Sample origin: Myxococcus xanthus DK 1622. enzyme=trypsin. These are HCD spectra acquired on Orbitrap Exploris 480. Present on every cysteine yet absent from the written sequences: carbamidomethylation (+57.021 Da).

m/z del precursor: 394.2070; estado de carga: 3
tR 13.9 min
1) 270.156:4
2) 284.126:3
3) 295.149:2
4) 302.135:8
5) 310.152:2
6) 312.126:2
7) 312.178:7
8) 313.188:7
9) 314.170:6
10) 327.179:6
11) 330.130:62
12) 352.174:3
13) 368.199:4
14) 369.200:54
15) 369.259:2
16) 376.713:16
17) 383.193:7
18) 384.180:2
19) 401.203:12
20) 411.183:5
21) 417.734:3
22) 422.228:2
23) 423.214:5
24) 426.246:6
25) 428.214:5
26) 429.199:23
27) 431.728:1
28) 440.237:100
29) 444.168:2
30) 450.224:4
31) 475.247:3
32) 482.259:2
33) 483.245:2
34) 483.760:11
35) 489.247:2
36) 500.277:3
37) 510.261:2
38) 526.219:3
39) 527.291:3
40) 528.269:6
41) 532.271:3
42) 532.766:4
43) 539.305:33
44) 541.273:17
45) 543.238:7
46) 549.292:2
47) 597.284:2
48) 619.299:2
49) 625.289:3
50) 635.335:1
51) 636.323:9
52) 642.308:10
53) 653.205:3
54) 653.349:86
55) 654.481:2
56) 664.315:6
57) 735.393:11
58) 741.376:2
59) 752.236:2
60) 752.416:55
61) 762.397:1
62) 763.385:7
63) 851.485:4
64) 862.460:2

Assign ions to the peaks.
312.178	y2 +HR
369.200	y3 +G
440.237	y4 +A
539.305	y5 +V
270.156	y5^2
653.349	y6 +N
327.179	y6^2
752.416	y7 +V
376.713	y7^2
851.485	y8 +V
426.246	y8^2
483.760	y9^2 +D
541.273	y10^2 +D
330.130	b3 +VDD
429.199	b4 +V
528.269	b5 +V
642.308	b6 +N
741.376	b7 +V
295.149	y2-NH3
352.174	y3-NH3
422.228	y4-H2O
423.214	y4-NH3
636.323	y6-NH3
735.393	y7-NH3
368.199	y7-NH3^2
417.734	y8-NH3^2
475.247	y9-NH3^2
532.271	y10-H2O^2
411.183	b4-H2O
510.261	b5-H2O
625.289	b6-NH3
302.135	a3
401.203	a4
313.188	int VVN
314.170	int DVV
428.214	int DVVN

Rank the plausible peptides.
VDDVVNVAGHR - 99%

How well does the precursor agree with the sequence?
We calculate m/z 394.2072, so the error is -0.4 ppm.

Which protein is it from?
Acetyl-coenzyme A synthetase (acsA, Q1D984), residues 529 to 539.